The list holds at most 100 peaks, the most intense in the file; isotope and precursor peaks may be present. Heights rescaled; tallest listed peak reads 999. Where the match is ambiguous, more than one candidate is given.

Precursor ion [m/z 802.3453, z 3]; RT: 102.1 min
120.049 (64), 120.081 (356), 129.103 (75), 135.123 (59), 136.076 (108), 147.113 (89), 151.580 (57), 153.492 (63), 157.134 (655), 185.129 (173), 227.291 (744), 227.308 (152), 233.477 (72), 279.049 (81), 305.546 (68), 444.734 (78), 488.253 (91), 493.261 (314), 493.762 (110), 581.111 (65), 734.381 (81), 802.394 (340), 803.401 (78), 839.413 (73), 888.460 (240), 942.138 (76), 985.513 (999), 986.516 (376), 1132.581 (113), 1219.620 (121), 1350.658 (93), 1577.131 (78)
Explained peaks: 147.113 -> y1+ +K, 734.381 -> y6+, 888.460 -> y8+ +PG, 444.734 -> y8++, 985.513 -> y9+ +P, 493.261 -> y9++, 1132.581 -> y10+ +F, 1219.620 -> y11+ +S, 1350.658 -> y12+ +M, 185.129 -> b2+ +AL, 129.103 -> y1-H2O+, 157.134 -> a2+, 279.049 -> internal C[Methylthio]E, 120.081 -> immonium F, 136.076 -> immonium Y, 493.762 -> y9++ 13C, 986.516 -> y9+ 13C
Candidate peptides: {"ALSDDC[Methylthio]EQFMSFPPGHIYSSK": "90%"}
Mods: methylthio (MMTS) blocking on C6; Formula: C105H153N25O34S3; Monoisotopic mass: 2404.0174 Da; Matched intensity: 66%; Bond coverage: 8 of 20; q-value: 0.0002

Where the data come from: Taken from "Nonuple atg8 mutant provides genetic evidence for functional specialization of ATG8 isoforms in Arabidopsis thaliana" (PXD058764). The sample material stems from Arabidopsis thaliana. Recorded for this sample: strain: Col-0; material: seedlings, 7-day-old; extract: streptavidin pull-down of biotinylated proteins, on-bead trypsin digest. The proteins were cleaved with trypsin. Acquisition details: instrument Orbitrap Exploris 480, fragmentation HCD.